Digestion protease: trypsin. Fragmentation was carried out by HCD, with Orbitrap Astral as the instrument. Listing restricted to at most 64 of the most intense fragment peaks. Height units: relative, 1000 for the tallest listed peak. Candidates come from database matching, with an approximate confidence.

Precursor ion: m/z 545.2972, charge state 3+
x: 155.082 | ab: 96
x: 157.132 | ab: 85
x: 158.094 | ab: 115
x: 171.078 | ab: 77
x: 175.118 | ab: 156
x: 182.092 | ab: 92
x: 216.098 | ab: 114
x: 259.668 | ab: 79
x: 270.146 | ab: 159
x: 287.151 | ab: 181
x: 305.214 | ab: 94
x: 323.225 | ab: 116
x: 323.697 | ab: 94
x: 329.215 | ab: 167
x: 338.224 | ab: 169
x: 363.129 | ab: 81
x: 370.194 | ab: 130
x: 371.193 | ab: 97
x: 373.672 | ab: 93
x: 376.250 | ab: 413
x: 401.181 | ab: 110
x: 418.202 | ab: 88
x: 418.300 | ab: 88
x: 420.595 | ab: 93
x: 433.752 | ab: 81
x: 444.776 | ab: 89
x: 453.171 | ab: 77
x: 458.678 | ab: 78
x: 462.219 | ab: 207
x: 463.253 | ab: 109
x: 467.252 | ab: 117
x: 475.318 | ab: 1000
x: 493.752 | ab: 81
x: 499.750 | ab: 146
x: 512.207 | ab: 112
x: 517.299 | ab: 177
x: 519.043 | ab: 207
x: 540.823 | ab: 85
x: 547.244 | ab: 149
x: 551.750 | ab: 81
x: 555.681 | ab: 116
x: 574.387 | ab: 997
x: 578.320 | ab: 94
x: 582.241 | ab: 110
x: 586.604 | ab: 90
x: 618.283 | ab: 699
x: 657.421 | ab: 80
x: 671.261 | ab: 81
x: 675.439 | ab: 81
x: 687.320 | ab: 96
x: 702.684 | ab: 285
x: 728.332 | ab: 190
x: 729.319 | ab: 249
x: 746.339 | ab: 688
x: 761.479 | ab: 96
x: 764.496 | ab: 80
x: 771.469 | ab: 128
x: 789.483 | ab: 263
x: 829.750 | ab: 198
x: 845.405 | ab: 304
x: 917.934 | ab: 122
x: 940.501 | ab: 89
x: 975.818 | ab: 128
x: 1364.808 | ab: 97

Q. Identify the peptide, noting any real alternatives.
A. [+304.2071]-AVVTNVQAENER
Confidence: 0.99

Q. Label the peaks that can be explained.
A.
158.094  y1-17
175.118  y1
216.098  int. TN
305.214  cleaved tag
373.672  y6^2+
376.250  b1
401.181  y3-17
418.202  y3
475.318  b2
547.244  y4
574.387  b3
618.283  y5
657.421  b4-18
675.439  b4
728.332  y6-18
729.319  y6-17
746.339  y6
761.479  a5
771.469  b5-18
789.483  b5
845.405  y7

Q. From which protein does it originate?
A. Protein bicaudal D homolog 1 (BICD1, Q96G01), residues 121 to 132.

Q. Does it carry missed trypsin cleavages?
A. None present.